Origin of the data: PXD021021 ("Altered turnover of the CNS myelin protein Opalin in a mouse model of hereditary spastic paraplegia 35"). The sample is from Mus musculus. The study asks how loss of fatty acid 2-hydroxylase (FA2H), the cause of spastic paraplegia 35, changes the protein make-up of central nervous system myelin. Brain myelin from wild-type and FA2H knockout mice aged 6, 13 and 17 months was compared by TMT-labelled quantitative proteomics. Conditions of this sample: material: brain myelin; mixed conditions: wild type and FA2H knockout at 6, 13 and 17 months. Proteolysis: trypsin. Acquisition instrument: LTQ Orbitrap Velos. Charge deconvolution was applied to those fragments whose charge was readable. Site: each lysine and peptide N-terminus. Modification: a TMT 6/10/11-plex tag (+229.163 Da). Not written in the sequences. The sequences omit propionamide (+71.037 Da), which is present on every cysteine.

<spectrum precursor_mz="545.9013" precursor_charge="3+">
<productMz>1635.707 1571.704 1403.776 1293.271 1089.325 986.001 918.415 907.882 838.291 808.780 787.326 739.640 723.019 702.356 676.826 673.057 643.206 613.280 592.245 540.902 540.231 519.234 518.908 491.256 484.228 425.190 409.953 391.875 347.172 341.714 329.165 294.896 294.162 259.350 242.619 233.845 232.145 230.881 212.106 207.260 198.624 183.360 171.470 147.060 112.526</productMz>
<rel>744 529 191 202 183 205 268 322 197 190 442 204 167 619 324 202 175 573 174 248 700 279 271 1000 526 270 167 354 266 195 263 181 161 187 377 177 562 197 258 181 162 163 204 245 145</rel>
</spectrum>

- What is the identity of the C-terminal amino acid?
  Arginine, R.

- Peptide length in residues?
  Length: 11 residues.

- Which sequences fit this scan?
  CSPNM(+15.99)CEHDGR
Confidence in the match: near certain, 99%
Alternative assignments: nothing close

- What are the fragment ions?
  232.145 y2, 242.619 y4²⁺, 329.165 y3-H2O, 347.172 y3, 484.228 y4, 491.256 b2, 540.231 p-NH3³⁺, 613.280 y5, 702.356 b4, 787.326 y6, 1635.707 p

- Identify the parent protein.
  Contactin-associated protein 1 (Cntnap1, O54991), residues 545 to 555.